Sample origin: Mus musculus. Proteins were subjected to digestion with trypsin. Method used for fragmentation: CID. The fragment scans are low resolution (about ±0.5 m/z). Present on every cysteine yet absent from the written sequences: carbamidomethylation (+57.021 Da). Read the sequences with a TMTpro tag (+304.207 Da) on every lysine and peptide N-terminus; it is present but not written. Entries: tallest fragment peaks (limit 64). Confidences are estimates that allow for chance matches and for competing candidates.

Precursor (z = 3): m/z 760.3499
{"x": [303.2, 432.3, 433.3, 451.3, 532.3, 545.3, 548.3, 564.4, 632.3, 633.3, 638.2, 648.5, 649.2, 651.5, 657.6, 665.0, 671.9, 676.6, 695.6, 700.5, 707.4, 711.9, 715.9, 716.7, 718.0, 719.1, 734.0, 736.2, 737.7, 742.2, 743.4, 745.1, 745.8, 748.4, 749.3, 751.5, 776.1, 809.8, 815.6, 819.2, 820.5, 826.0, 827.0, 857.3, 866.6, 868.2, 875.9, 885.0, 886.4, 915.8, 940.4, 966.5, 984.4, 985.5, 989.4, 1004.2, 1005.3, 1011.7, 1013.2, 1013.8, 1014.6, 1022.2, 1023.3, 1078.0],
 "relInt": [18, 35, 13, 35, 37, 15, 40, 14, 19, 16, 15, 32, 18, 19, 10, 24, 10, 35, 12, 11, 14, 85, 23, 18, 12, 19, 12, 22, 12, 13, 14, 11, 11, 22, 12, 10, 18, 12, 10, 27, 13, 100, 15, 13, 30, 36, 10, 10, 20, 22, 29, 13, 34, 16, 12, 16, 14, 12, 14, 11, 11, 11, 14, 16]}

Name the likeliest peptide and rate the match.
ENVS(+79.97)AVCLDM(+15.99)QSLEQR
Certainty: 0.98

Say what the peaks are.
y2	303.2
y3	432.3
y3 isotope	433.3
y4	545.3
b2	548.3
y5	632.3
y10^2	648.5
y6-NH3	743.4
y14^2	866.6
b12^2	868.2
b6-H3PO4	886.4
b6-H2O	966.5
b6	984.4
b6 isotope	985.5
b15-H3PO4^2	1004.2